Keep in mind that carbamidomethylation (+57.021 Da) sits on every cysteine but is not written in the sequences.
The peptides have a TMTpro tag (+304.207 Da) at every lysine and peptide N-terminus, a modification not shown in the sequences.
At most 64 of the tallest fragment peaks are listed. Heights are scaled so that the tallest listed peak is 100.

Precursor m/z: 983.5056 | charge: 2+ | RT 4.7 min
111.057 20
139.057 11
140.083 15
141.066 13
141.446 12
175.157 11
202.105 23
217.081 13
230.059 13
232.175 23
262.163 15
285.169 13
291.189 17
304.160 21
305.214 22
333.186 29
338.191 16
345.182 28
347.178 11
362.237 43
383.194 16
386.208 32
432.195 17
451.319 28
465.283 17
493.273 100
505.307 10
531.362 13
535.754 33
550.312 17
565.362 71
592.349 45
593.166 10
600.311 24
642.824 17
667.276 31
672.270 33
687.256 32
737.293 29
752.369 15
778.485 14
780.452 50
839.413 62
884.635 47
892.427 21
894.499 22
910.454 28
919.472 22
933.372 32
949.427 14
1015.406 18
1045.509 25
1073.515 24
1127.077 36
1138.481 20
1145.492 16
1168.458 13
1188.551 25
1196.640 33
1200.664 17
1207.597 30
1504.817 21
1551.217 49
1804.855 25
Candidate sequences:
* GMVCSAYDNVNK | firm, 99%
Share of listed intensity explained: 34%
Bonds covered: 10 of 11
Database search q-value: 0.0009
Protein match: Mitogen-activated protein kinase 1 (MAPK1, P28482)
Peptide ends: one end was not made by the enzyme
Explained peaks: y1 +K at 451.319 | y2 +N at 565.362 | y4 +NV at 778.485 | b1 +G at 362.237 | b2 +M at 493.273 | b3 +V at 592.349 | b4 +C at 752.369 | b5 +S at 839.413 | b6 +A at 910.454 | b7 +Y at 1073.515 | b8 +D at 1188.551 | y8-H2O at 1196.640 | b6-H2O at 892.427 | a2 at 465.283 | whole tag at 305.214

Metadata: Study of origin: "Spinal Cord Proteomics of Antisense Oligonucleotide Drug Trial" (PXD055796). In terms of species, the sample is from Homo sapiens. Conditions of this sample: run type: fraction series; material: spinal cord tissue; extract: high-pH reversed-phase peptide fraction; fraction: 86. The peptides result from digestion with trypsin. Mass spectrometer: Orbitrap Astral. Fragmentation method: HCD.